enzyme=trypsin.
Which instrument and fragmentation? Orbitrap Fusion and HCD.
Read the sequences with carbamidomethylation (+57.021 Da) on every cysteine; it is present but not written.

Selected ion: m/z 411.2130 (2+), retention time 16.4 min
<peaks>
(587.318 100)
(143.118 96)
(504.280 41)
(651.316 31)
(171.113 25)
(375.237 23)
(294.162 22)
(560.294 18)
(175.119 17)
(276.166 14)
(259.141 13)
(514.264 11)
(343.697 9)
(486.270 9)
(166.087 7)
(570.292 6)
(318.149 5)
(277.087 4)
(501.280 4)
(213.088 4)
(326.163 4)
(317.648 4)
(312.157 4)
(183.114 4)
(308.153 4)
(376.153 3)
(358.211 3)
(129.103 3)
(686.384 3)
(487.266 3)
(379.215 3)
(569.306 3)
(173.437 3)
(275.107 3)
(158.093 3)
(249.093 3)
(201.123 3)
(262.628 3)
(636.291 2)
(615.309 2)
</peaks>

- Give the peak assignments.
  {"175.119": "y1", "276.166": "y2", "375.237": "y3", "504.280": "y4", "651.316": "y5", "326.163": "y5++", "171.113": "b2", "318.149": "b3", "158.093": "y1-NH3", "259.141": "y2-NH3", "358.211": "y3-NH3", "486.270": "y4-H2O", "587.318": "y5-CH4SO", "294.162": "y5-CH4SO++", "317.648": "y5-NH3++", "686.384": "y6-CH4SO", "143.118": "a2", "379.215": "p-CH4SO++", "183.114": "internal-VT-H2O", "201.123": "internal-VT", "249.093": "internal-M(ox)E-CO", "277.087": "internal-M(ox)E", "376.153": "internal-VM(ox)E"}

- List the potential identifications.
  AVM(ox)EVTR (confident, 99%)

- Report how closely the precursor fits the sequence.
  Calculated m/z: 411.2129; error: +0.2 ppm.

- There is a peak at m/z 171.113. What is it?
  The peak at m/z 171.113 is b2: the first 2 residues (AV), charge 1+.

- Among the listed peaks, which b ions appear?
  b2 and b3.

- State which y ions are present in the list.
  y1, y2, y3, y4 and y5.